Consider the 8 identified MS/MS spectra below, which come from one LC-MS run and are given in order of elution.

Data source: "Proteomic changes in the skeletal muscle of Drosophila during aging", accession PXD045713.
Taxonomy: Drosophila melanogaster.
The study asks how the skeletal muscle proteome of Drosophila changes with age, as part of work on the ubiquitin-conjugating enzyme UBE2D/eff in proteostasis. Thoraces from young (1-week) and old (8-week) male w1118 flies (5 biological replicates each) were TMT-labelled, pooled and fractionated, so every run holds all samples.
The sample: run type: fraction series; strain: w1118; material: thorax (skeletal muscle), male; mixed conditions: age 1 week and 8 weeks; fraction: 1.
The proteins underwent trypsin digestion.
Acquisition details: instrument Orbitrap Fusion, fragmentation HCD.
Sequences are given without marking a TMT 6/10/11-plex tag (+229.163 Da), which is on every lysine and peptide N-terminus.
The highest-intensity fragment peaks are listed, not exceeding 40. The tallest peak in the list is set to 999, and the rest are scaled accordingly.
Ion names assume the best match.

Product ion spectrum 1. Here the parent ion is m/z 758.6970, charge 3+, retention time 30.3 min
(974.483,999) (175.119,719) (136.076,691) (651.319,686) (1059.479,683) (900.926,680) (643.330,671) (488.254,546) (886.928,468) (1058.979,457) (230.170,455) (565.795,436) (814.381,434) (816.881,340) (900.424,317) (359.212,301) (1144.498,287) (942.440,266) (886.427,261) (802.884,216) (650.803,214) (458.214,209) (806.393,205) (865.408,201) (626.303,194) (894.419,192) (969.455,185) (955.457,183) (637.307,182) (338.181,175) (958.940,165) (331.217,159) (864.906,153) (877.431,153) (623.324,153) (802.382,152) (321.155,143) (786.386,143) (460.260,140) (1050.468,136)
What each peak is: {"y1 +R": 175.119, "y2 +Y": 338.181, "y5 +PAH": 643.330, "y6 +Y": 806.393, "y7 +A": 877.431, "y8 +P": 974.483, "y9(2+) +R": 565.795, "b1 +E": 359.212, "b2 +E": 488.254, "b3 +Y": 651.319, "b4 +Y": 814.381, "b5 +Q": 942.440, "b7 +SD": 1144.498, "b8(2+) +R": 650.803, "b12(2+)": 864.906, "b13(2+) +A": 900.424, "y2-17": 321.155, "y3-17": 458.214, "y5-17": 626.303, "a1": 331.217, "a2": 460.260, "a3": 623.324, "a4": 786.386, "PAYPAH internal": 637.307, "imm. Y": 136.076, "whole tag": 230.170, "b12(2+) 13C": 865.408, "b13(2+) 13C": 900.926}
Interpretation: EEYYQSDRPAYPAHYR (confidence 0.99)
Formula: C100[13C]4H145N26[15N]O31 | Backbone bonds with an ion: 14 of 15 | Precursor neutral mass: 2273.069 Da

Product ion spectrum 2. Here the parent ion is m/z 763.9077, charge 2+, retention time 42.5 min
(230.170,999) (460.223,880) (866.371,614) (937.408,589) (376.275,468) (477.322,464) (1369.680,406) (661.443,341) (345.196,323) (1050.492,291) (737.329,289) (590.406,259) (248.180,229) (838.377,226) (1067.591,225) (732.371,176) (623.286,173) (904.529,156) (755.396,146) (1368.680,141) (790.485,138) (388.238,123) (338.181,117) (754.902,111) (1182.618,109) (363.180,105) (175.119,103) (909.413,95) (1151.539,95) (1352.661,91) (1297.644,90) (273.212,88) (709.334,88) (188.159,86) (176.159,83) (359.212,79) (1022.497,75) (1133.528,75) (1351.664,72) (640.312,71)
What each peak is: {"y1 +K": 376.275, "y2 +T": 477.322, "y3 +L": 590.406, "y4 +A": 661.443, "y5 +E": 790.485, "y6 +N": 904.529, "y7 +Y": 1067.591, "y8 +D": 1182.618, "b1 +D": 345.196, "b2 +D": 460.223, "b3 +Y": 623.286, "b4 +N": 737.329, "b5 +E": 866.371, "b6 +A": 937.408, "b7 +L": 1050.492, "b8 +T": 1151.539, "b8-18": 1133.528, "a4": 709.334, "a5": 838.377, "a6": 909.413, "a7": 1022.497, "precursor-18(2+)": 754.902, "precursor-17(2+)": 755.396, "whole tag": 230.170}
Interpretation: DDYNEALTK (confidence 0.99)
Formula: C61[13C]8H109N13[15N]2O23 | Backbone bonds with an ion: 8 of 8 | Protein: GH16429p (RagC-D, Q7K519) | Precursor neutral mass: 1525.801 Da

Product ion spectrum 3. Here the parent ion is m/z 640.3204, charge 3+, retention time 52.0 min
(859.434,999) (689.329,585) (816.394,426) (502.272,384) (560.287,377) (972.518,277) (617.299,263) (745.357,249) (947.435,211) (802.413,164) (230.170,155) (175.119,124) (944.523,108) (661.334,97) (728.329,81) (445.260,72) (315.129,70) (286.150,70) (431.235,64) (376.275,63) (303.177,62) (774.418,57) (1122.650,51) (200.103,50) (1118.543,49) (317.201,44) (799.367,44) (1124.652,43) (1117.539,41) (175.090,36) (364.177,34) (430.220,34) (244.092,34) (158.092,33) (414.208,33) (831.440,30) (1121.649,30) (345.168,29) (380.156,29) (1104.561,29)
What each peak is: {"y1 +R": 175.119, "y2 +Q": 303.177, "y3 +Q": 431.235, "y4 +A": 502.272, "y5 +D": 617.299, "y6 +Q": 745.357, "y7 +A": 816.394, "y8 +M": 947.435, "y10 +GL": 1117.539, "b1 +S": 317.201, "b2 +Q": 445.260, "b3 +D": 560.287, "b4 +E": 689.329, "b5 +L": 802.413, "b6 +G": 859.434, "b7 +L": 972.518, "y1-17": 158.092, "y2-17": 286.150, "y3-17": 414.208, "y6-17": 728.329, "y6-18(2+)": 364.177, "y7-17": 799.367, "a4": 661.334, "a5": 774.418, "a6": 831.440, "a7": 944.523, "AQ internal": 200.103, "QD internal": 244.092, "AQD internal": 315.129, "whole tag": 230.170, "y10 13C": 1118.543}
Interpretation: SQDELGLMAQDAQQR (confidence 0.99)
Formula: C75[13C]4H132N23[15N]O29S | Backbone bonds with an ion: 14 of 14 | Precursor neutral mass: 1917.939 Da

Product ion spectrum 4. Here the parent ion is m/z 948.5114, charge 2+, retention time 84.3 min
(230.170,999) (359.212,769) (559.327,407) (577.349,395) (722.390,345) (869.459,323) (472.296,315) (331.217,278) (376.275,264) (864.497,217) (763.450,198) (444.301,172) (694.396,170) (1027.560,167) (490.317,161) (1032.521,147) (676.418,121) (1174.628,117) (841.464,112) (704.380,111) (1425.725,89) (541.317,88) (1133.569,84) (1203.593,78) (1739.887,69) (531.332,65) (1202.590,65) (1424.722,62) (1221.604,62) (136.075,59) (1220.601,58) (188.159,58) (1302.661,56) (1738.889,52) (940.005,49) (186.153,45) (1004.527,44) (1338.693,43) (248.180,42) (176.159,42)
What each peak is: {"y1 +K": 376.275, "y2 +N": 490.317, "y3 +S": 577.349, "y4 +V": 676.418, "y5 +S": 763.450, "y6 +T": 864.497, "y7 +Y": 1027.560, "y8 +F": 1174.628, "y10 +SY": 1424.722, "b1 +E": 359.212, "b2 +I": 472.296, "b3 +S": 559.327, "b4 +Y": 722.390, "b5 +F": 869.459, "b6 +Y": 1032.521, "b7 +T": 1133.569, "b8 +S": 1220.601, "b3-18": 541.317, "b4-18": 704.380, "b8-18": 1202.590, "a1": 331.217, "a2": 444.301, "a3": 531.332, "a4": 694.396, "a5": 841.464, "a6": 1004.527, "imm. Y": 136.075, "whole tag": 230.170, "b8-18 13C": 1203.593, "b8 13C": 1221.604, "y10 13C": 1425.725}
Interpretation: EISYFYTSVSNK (confidence 0.99)
Formula: C82[13C]8H136N16[15N]2O26 | Backbone bonds with an ion: 11 of 11 | Precursor neutral mass: 1895.008 Da

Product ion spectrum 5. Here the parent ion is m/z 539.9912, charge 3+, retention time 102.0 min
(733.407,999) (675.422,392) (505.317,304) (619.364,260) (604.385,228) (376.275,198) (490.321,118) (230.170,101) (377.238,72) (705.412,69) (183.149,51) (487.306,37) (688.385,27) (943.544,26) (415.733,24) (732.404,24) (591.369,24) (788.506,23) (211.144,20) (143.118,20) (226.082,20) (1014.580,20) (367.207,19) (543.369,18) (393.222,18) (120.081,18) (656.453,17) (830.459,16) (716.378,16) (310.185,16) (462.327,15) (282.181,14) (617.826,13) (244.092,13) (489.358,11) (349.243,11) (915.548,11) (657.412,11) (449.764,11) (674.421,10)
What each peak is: {"y1 +K": 376.275, "y2 +E": 505.317, "y3 +V": 604.385, "y4 +A": 675.422, "y5 +L": 788.506, "b1 +F": 377.238, "b2 +L": 490.321, "b3 +E": 619.364, "b4 +N": 733.407, "b5 +P": 830.459, "b6 +L": 943.544, "b7 +A": 1014.580, "y2-18": 487.306, "y4-18": 657.412, "b4-17": 716.378, "a1": 349.243, "a2": 462.327, "a3": 591.369, "a4": 705.412, "a6": 915.548, "PL-28 internal": 183.149, "PL internal": 211.144, "EN-18 internal": 226.082, "EN internal": 244.092, "PLA internal": 282.181, "imm. F": 120.081, "whole tag": 230.170}
Interpretation: FLENPLAVEK (confidence 0.99)
Formula: C70[13C]8H126N14[15N]2O20 | Backbone bonds with an ion: 9 of 9 | Protein: Beta-alanyl-bioamine nonribosomal peptide synthetase ebony (e, Q9VDC6) | Precursor neutral mass: 1616.952 Da

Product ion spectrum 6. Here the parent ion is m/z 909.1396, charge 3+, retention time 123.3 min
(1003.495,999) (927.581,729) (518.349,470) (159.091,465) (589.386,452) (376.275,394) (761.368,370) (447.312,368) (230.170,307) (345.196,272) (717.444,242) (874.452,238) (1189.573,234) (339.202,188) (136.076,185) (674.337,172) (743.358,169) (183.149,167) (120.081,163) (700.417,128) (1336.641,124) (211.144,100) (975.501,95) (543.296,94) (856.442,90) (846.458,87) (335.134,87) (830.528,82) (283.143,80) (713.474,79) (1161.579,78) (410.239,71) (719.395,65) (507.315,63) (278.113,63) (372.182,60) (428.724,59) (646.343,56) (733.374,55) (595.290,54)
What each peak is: {"y1 +K": 376.275, "y2 +A": 447.312, "y3 +A": 518.349, "y4 +A": 589.386, "y5 +Q": 717.444, "y6 +L": 830.528, "y7 +P": 927.581, "b1 +D": 345.196, "b3 +PT": 543.296, "b4 +M": 674.337, "b5 +S": 761.368, "b6 +I": 874.452, "b7 +E": 1003.495, "b8 +W": 1189.573, "b9 +F": 1336.641, "y5-17": 700.417, "b5-18": 743.358, "b6-18": 856.442, "a4": 646.343, "a5": 733.374, "a6": 846.458, "a7": 975.501, "a8": 1161.579, "PL-28 internal": 183.149, "PL internal": 211.144, "YN internal": 278.113, "YNG internal": 335.134, "QPL internal": 339.202, "PLQA internal": 410.239, "imm. F": 120.081, "imm. Y": 136.076, "imm. W": 159.091, "whole tag": 230.170}
Interpretation: DPTMSIEWFYNGQPLQAAAK (confidence 0.99)
Formula: C119[13C]8H191N27[15N]2O35S | Backbone bonds with an ion: 15 of 19 | Protein: Titin (sls, Q9I7U4) | Precursor neutral mass: 2724.397 Da

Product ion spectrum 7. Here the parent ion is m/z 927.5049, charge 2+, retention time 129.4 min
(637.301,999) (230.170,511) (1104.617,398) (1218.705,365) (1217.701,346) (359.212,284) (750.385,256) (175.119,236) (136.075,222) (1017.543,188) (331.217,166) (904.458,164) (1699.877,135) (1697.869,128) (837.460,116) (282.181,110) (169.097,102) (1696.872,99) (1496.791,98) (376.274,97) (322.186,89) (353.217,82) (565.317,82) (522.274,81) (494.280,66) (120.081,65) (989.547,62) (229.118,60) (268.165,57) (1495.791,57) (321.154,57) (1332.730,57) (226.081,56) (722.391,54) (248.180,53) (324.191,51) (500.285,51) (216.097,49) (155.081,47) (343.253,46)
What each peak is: {"y1 +R": 175.119, "y7": 837.460, "y10 +PGL": 1104.617, "y11 +L": 1217.701, "y12 +D": 1332.730, "y13 +Y": 1495.791, "b1 +E": 359.212, "b2 +Y": 522.274, "b3 +D": 637.301, "b4 +L": 750.385, "b6 +PG": 904.458, "b7 +L": 1017.543, "y2-17": 321.154, "a1": 331.217, "a2": 494.280, "a4": 722.391, "a7": 989.547, "PG internal": 155.081, "PA internal": 169.097, "DL internal": 229.118, "LPG internal": 268.165, "LPA internal": 282.181, "PALA internal": 353.217, "PALAF internal": 500.285, "imm. F": 120.081, "imm. Y": 136.075, "whole tag": 230.170, "y11 13C": 1218.705, "y13 13C": 1496.791}
Interpretation: EYDLPGLPALAFYR (confidence 0.99)
Formula: C86[13C]4H133N18[15N]O23 | Backbone bonds with an ion: 7 of 13 | Protein: Hulk, isoform F (hlk, E1JGY6) | Precursor neutral mass: 1852.995 Da

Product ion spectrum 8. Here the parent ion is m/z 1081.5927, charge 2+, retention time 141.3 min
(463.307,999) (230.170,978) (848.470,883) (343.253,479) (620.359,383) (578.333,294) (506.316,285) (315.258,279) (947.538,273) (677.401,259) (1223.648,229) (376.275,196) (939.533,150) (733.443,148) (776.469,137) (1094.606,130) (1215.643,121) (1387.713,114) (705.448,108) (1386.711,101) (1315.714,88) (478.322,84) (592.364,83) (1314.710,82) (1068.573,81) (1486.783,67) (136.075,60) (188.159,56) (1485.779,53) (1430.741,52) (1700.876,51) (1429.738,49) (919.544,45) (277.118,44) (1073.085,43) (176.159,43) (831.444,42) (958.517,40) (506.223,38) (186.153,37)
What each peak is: {"y1 +K": 376.275, "y2 +S": 463.307, "y3 +D": 578.333, "y4 +V": 677.401, "y5 +V": 776.469, "y6 +Y": 939.533, "y7 +E": 1068.573, "y8 +F": 1215.643, "y9 +V": 1314.710, "y10 +D": 1429.738, "b1 +L": 343.253, "b2 +Y": 506.316, "b3 +N": 620.359, "b4 +L": 733.443, "b5 +D": 848.470, "b6 +V": 947.538, "b7 +F": 1094.606, "b8 +E": 1223.648, "b9 +Y": 1386.711, "b10 +V": 1485.779, "b5-17": 831.444, "a1": 315.258, "a2": 478.322, "a3": 592.364, "a4": 705.448, "a6": 919.544, "precursor-17(2+)": 1073.085, "FE internal": 277.118, "YNLD internal": 506.223, "imm. Y": 136.075, "whole tag": 230.170, "y9 13C": 1315.714, "b9 13C": 1387.713, "y10 13C": 1430.741, "b10 13C": 1486.783}
Interpretation: LYNLDVFEYVVDSK (confidence 0.99)
Formula: C96[13C]8H158N18[15N]2O29 | Backbone bonds with an ion: 13 of 13 | Protein: Glucosidase II subunit alpha (GCS2alpha, Q7KMM4) | Precursor neutral mass: 2161.171 Da